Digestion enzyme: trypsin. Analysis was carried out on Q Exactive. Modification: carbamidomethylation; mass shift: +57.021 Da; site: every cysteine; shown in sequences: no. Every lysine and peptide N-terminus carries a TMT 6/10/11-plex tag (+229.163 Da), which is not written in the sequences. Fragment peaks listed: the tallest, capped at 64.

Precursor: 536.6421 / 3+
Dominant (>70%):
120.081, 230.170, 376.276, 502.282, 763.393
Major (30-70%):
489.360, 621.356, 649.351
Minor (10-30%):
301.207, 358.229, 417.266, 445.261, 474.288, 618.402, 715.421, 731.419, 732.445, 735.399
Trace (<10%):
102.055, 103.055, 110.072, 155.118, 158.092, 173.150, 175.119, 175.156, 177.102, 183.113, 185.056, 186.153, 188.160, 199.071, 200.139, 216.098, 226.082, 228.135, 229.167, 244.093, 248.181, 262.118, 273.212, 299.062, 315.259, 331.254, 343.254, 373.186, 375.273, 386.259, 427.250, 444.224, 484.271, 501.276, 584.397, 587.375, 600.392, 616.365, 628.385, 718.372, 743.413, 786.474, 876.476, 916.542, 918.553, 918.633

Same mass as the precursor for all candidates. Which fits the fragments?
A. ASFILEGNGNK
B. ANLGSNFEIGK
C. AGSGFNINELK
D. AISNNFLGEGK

Answer C: AGSGFNINELK. A count of matched b and y ions gives 2 for A, 2 for B, 11 for C and 4 for D.

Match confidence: near certain, 99%
What each peak is:
ion	m/z
y1	376.28
y2	489.36
y3	618.40
y4	732.45
b1	301.21
b2	358.23
b3	445.26
b4	502.28
b5	649.35
b6	763.39
b7	876.48
y3-H2O	600.39
y4-NH3	715.42
b3-H2O	427.25
b4-H2O	484.27
a1	273.21
a3	417.27
a4	474.29
a5	621.36
a6	735.40
NI-CO internal	200.14
NE-CO internal	216.10
NE-H2O internal	226.08
NI internal	228.14
NE internal	244.09
FN internal	262.12
imm. E	102.06
imm. F	120.08
whole tag	230.17